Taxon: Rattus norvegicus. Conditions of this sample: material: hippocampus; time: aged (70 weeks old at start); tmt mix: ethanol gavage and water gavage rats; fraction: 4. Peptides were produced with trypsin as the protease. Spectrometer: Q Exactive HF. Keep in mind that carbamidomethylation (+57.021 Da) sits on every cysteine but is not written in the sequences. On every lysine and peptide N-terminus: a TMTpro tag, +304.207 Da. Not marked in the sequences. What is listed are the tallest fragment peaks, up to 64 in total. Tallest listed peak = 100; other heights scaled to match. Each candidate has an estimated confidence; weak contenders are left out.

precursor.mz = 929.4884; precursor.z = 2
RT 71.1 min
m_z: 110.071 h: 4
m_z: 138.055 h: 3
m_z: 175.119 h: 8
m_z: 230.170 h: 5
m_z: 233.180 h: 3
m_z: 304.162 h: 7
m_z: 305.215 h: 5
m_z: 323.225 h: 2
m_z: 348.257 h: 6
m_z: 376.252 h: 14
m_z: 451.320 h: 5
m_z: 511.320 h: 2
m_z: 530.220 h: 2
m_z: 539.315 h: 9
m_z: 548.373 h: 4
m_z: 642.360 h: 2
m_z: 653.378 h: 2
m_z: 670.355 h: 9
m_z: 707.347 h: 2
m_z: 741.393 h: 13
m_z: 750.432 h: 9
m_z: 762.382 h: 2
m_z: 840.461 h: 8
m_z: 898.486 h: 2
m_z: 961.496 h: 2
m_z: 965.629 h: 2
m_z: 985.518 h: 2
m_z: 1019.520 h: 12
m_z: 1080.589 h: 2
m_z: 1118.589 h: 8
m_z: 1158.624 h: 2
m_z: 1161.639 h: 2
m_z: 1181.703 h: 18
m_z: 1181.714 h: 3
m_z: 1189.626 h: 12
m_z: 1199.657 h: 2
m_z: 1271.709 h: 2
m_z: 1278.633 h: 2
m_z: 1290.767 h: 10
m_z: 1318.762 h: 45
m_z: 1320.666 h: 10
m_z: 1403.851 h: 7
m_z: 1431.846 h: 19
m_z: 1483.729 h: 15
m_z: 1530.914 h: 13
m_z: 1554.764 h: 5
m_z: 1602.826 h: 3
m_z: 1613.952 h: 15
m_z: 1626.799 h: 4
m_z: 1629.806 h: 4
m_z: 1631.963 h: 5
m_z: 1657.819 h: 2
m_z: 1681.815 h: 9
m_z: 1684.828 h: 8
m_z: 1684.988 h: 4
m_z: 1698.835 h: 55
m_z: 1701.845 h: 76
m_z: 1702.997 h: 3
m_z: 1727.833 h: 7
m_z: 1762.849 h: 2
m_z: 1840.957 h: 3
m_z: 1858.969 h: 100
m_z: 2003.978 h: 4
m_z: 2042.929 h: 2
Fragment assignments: 175.119 [y1 +R], 304.162 [y2 +E], 961.496 [y8], 376.252 [b1 +A], 539.315 [b2 +Y], 670.355 [b3 +M], 741.393 [b4 +A], 840.461 [b5 +V], 530.220 [y4-NH3], 348.257 [a1], 511.320 [a2], 642.360 [a3], 305.215 [whole tag]
Likeliest peptide: AYMAVGSLTINEER
Posterior probability: 90%
Modified residues: only the fixed ones | Formula: C74[13C]7H133N19[15N]2O26S | Precursor error: -0.2 ppm | Bonds covered: 8 of 13 | Order not fixed by the main ion series: S7-E12